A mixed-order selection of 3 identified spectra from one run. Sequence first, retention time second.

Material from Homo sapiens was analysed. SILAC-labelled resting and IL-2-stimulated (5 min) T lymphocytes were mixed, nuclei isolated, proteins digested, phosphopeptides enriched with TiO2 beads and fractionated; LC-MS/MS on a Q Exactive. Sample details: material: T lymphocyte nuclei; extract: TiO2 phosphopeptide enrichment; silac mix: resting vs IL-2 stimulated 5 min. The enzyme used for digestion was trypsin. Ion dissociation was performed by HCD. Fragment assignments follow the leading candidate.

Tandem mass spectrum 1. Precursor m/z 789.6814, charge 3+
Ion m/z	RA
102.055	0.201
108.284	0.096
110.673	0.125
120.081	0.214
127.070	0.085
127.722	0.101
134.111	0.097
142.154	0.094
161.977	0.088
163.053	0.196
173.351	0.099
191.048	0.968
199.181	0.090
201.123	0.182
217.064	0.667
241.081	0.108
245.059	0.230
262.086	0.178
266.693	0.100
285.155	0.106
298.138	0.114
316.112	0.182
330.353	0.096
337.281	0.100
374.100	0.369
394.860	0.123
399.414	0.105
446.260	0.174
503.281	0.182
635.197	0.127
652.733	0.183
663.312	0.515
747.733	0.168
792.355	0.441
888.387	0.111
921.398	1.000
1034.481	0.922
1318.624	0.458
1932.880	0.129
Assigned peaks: y4 (446.26) | y5 +G (503.28) | y6 +C[Carbamidomethyl] (663.31) | y7 +E (792.36) | y8 +E (921.40) | y9 +I (1034.48) | y12 +GNL (1318.62) | b1 +[Carbamyl]-M[Oxidation] (191.05) | b2 +A (262.09) | b5 +EDE (635.20) | a1 (163.05) | internal IGN (285.16) | internal AED (316.11) | imm E (102.06)
Leading candidate: [Carbamyl]-M[Oxidation]AEDEAETIGNLIEEC[Carbamidomethyl]GGLEK
Est. probability: 0.99
RT: 114.3 min

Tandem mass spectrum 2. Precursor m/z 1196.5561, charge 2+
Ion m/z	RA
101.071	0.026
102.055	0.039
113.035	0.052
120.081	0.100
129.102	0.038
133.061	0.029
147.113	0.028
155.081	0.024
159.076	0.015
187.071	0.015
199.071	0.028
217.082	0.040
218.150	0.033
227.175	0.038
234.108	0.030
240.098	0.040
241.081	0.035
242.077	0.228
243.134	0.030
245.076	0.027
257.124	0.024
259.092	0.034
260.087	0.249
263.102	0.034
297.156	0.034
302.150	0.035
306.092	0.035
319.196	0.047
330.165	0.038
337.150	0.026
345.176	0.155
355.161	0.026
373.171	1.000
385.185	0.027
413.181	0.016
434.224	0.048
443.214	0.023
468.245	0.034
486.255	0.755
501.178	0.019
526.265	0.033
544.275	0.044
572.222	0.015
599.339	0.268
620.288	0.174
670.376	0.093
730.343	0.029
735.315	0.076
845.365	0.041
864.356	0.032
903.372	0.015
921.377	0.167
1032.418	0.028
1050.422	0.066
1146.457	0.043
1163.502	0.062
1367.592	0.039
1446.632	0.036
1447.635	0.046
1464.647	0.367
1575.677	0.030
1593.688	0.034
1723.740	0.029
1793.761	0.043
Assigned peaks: y1 +K (147.11) | y2 +A (218.15) | y3 +T (319.20) | y4 +D (434.22) | y6 +GE (620.29) | y7 +D (735.32) | y8 +E (864.36) | y9 +G (921.38) | y10 +E (1050.42) | y11 +L (1163.50) | y13 +GF (1367.59) | y14 +P (1464.65) | y15 +E (1593.69) | y17 +AE (1793.76) | b2 +[Carbamyl]-SE (260.09) | b3 +L (373.17) | b4 +L (486.26) | b5 +L (599.34) | b6 +A (670.38) | y1-H2O (129.10) | y9-H2O (903.37) | y10-H2O (1032.42) | y14-H2O (1446.63) | y15-H2O (1575.68) | b2-H2O (242.08) | b3-H2O (355.16) | b4-H2O (468.25) | a3 (345.18) | internal PG (155.08) | internal EG-CO (159.08) | internal EG (187.07) | internal DT-H2O (199.07) | internal DT (217.08) | internal LL (227.18) | internal EE-H2O (241.08) | internal EL (243.13) | internal ED (245.08) | internal EE (259.09) | internal PGF (302.15) | internal LAEE (443.21) | internal PGFLE (544.28) | imm E (102.06) | imm F (120.08) | y14-H2O 13C (1447.64)
Leading candidate: [Carbamyl]-SELLLAEEPGFLEGEDGEDTAK
Est. probability: 0.99
RT: 112.9 min

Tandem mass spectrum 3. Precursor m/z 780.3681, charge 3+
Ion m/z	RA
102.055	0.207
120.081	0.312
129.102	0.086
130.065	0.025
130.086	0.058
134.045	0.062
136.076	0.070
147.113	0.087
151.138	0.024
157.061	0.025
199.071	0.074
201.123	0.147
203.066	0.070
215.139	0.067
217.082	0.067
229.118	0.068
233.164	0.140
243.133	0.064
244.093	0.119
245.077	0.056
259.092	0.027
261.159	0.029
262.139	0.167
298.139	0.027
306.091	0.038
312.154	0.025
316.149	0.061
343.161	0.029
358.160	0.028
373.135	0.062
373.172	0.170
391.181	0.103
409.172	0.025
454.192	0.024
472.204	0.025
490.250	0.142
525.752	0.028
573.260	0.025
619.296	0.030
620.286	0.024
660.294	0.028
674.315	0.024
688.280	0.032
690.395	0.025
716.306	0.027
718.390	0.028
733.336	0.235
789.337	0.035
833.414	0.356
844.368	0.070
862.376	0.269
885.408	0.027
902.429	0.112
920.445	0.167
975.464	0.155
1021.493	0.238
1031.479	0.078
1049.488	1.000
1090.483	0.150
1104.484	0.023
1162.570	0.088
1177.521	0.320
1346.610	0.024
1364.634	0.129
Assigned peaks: y1 +K (147.11) | y2 +N[Deamidated] (262.14) | y3 +E (391.18) | y4 +V (490.25) | y5 +E (619.30) | y6 +N (733.34) | y7 +E (862.38) | y8 +L (975.46) | y9 +D (1090.48) | y10 +S (1177.52) | b2 +FL (261.16) | b6 (718.39) | b7 +D (833.41) | b8 +S (920.45) | b9 +E (1049.49) | b10 +I (1162.57) | b12 +SD (1364.63) | y1-H2O (129.10) | y1-NH3 (130.09) | y3-H2O (373.17) | y6-NH3 (716.31) | y7-H2O (844.37) | b8-H2O (902.43) | b9-H2O (1031.48) | b12-H2O (1346.61) | a2 (233.16) | a6 (690.40) | a9 (1021.49) | internal SE-H2O (199.07) | internal LS (201.12) | internal DS (203.07) | internal EI-CO (215.14) | internal SE (217.08) | internal DL (229.12) | internal EI (243.13) | internal EN (244.09) | internal EN[Deamidated] (245.08) | internal ISD-H2O (298.14) | internal ISD (316.15) | internal NEV (343.16) | internal DLE (358.16) | internal ENE (373.14) | internal DLEN (472.20) | imm E (102.06) | imm F (120.08)
Leading candidate: FLSRDVDSEISDLENEVEN[Deamidated]K
Est. probability: 0.99
RT: 111.1 min